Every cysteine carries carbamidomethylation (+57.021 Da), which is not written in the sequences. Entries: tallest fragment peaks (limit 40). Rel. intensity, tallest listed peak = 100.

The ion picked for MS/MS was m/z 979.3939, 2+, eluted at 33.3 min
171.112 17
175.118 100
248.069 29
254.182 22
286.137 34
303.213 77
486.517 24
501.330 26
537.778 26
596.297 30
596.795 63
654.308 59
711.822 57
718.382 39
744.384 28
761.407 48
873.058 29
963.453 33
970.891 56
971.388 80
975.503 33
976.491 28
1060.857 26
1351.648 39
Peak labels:
175.118	y1+ +R
501.330	y4+ +GLR
761.407	y6+ +ME
975.503	y8+ +VD
596.297	y10++ +TD
248.069	b2+ +CS
744.384	y6-NH3+
970.891	prec-NH3++
971.388	prec-NH3++ iso1
Sequence: CSSSDDDTDVDMEGLRR, high, 90%
Modifications: only the fixed ones
Precursor mass error: -2.9 ppm
Bond coverage: 6 of 16
Source protein: Pre-B-cell leukemia transcription factor-interacting protein 1 (PBXIP1, Q96AQ6)
Residues: 145-161
Taxon: Homo sapiens
Observed mass: 1956.773 Da
Order not shown by the fragments: C1-S2, S3-D7, T8-D9, V10-D11, M12-E13, G14-R16

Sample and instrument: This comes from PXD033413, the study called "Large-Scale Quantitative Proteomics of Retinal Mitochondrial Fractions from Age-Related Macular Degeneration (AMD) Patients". Biological source: Homo sapiens. Experimental condition: material: retinal pigment epithelium, organelle-enriched fraction; clinical group: early AMD (Minnesota Grading System stage 2). Digestion enzyme: trypsin. The mass spectrometer was Orbitrap Fusion Lumos.